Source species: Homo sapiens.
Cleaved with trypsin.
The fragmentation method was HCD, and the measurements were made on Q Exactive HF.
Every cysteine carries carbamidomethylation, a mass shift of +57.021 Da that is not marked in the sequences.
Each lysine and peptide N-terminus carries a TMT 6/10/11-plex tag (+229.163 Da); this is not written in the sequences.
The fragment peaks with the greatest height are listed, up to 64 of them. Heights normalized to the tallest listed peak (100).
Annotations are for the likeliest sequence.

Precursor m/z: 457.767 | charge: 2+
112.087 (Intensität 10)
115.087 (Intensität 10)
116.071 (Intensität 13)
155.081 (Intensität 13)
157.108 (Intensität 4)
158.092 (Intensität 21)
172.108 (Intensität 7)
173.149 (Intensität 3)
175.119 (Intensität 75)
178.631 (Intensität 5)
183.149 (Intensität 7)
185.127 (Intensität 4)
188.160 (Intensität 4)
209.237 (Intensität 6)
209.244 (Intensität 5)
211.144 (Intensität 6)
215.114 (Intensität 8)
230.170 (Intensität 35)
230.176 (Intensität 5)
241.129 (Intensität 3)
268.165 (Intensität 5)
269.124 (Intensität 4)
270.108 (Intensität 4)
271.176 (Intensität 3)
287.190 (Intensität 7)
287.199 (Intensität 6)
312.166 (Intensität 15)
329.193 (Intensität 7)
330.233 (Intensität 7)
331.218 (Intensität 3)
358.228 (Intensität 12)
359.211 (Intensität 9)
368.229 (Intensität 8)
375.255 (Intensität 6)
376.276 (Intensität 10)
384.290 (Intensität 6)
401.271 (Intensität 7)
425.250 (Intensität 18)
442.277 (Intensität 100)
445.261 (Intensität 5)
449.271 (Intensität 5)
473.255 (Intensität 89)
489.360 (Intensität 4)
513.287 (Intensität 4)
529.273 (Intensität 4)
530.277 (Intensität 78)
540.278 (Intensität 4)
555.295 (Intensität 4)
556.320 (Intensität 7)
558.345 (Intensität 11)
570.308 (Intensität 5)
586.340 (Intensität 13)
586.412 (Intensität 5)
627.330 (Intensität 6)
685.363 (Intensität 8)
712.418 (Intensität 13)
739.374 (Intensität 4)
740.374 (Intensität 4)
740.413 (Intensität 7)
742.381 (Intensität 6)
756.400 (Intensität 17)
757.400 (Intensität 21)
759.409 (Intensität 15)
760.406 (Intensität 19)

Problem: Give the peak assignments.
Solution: [(175.119, "y(1)"), (442.277, "y(4)"), (287.190, "b(1)"), (358.228, "b(2)"), (473.255, "b(3)"), (530.277, "b(4)"), (627.330, "b(5)"), (740.413, "b(6)"), (157.108, "y(1)-H2O"), (158.092, "y(1)-NH3"), (271.176, "y(2)-NH3"), (368.229, "y(3)-NH3"), (425.250, "y(4)-NH3"), (540.278, "y(5)-NH3"), (330.233, "a(2)"), (445.261, "a(3)"), (712.418, "a(6)"), (155.081, "int. GP"), (183.149, "int. PL-CO"), (211.144, "int. PL"), (268.165, "int. GPL"), (270.108, "int. DGP"), (112.087, "imm R-NH3"), (230.170, "intact tag")]

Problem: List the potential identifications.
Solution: {"GADGPLR": "very high, 99%"}

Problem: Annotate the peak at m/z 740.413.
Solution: Ion b(6) is the peak at m/z 740.413: the first 6 residues (GADGPL), charge 1+.

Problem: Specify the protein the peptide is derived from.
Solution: Choline dehydrogenase, mitochondrial (CHDH, Q8NE62), residues 182 to 188.